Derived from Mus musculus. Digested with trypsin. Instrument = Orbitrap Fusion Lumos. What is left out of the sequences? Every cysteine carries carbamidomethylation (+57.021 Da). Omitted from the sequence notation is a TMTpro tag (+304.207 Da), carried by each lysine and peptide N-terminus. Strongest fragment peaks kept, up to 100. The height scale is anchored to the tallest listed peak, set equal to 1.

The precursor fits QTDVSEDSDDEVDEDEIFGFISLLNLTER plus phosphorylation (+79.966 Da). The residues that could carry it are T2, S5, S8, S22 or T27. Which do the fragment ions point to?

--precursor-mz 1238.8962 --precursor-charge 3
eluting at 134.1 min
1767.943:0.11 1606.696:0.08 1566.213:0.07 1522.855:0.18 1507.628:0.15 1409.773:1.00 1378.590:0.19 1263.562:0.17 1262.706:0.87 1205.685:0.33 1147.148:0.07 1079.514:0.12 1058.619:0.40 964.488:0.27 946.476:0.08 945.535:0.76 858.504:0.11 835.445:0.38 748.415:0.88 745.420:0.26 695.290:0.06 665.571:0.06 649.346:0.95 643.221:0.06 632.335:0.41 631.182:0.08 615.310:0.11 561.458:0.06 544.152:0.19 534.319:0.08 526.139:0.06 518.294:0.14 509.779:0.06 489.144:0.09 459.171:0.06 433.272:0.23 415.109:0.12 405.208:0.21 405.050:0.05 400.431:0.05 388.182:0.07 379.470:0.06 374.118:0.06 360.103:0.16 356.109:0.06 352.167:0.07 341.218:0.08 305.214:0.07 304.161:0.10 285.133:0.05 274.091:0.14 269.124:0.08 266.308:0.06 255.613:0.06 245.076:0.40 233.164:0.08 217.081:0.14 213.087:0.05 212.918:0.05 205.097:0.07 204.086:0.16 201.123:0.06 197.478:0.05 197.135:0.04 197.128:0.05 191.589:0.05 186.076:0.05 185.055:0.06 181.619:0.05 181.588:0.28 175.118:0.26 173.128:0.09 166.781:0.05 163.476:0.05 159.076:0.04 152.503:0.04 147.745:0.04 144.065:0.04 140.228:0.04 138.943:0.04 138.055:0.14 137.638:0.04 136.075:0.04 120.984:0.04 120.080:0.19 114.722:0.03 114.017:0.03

Take b5 at 835.445, b6 at 964.488 and b7 at 1079.514: this evidence fits S8 and not S5. Evidence: b3 at 649.346, b4 at 748.415 and b5 at 835.445. Fits S8. Does not fit T2. Take y8 at 945.535, y11 at 1262.706 and y12 at 1409.773: this evidence fits S8 and not S22. Result: site S8, QTDVSEDS[Phospho]DDEVDEDEIFGFISLLNLTER.

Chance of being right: 0.99
Fragment ions: 1409.773 = y12 | 649.346 = b3 | 748.415 = b4 | 1262.706 = y11 | 945.535 = y8 | 632.335 = y5 | 245.076 = internal ED | 1058.619 = y9 | 835.445 = b5 | 1205.685 = y10 | 964.488 = b6 | 745.420 = y6 | 175.118 = y1 | 433.272 = b1 | 405.208 = y3 | 1378.590 = b10-H3PO4 | 120.080 = immonium F | 1522.855 = y13 | 1263.562 = b9-H3PO4 | 360.103 = internal DDE | 1507.628 = b11-H3PO4 | 217.081 = internal TD | 518.294 = y4 | 1079.514 = b7 | 615.310 = y5-NH3 | 858.504 = y7 | 304.161 = y2 | 489.144 = internal DEDE | 173.128 = internal IS-CO | 946.476 = b6-H2O | 1606.696 = b12-H3PO4 | 534.319 = b2 | 341.218 = internal LLN | 388.182 = y3-NH3 | 205.097 = internal FG | 305.214 = cleaved tag | 352.167 = internal FGF | 459.171 = internal DDEV | 356.109 = internal EDE-H2O | 374.118 = internal EDE | 201.123 = internal IS